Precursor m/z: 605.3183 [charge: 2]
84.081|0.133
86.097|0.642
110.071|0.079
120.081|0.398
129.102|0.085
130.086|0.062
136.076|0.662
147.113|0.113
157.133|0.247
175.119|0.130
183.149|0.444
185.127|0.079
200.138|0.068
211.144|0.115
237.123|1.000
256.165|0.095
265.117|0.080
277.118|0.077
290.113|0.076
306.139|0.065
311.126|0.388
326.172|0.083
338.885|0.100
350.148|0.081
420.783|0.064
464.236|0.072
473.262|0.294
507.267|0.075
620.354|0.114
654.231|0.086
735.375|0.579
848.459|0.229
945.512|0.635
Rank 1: TYPLDINFAR
Assignment confidence: 0.99
Alternative assignments: n/a
Theoretical neutral mass: 1208.6190 Da
Matched intensity: 74%
Bond coverage: 6 of 9
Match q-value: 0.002
Protein: Clustered mitochondria protein 1 (CLU1, Q03690)
Peak assignments:
y1 175.119
y4 507.267
y5 620.354
y6 735.375
y7 848.459
y8 945.512
y8²⁺ 473.262
b2 265.117
a2 237.123
internal PL-CO 183.149
internal PL 211.144
internal PLD 326.172
imm L/I 86.097
imm F 120.081
imm Y 136.076

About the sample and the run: The sample was sourced from Saccharomyces cerevisiae. IgG affinity purification of protein A-tagged NAT subunits with ribosomes; overnight trypsin digestion; nanoLC C18 50 cm column, 98 min gradient; Q Exactive Plus, positive mode, Top20 data-dependent HCD. Conditions of this sample: strain: BY4741; material: cells; genotype: NAT3-protein A tagged; treatment: bait Nat3p (NatB); extract: IgG affinity purification of translating ribosomes (sel-TRAP). Digestion of the proteins employed trypsin. The data were collected using HCD fragmentation.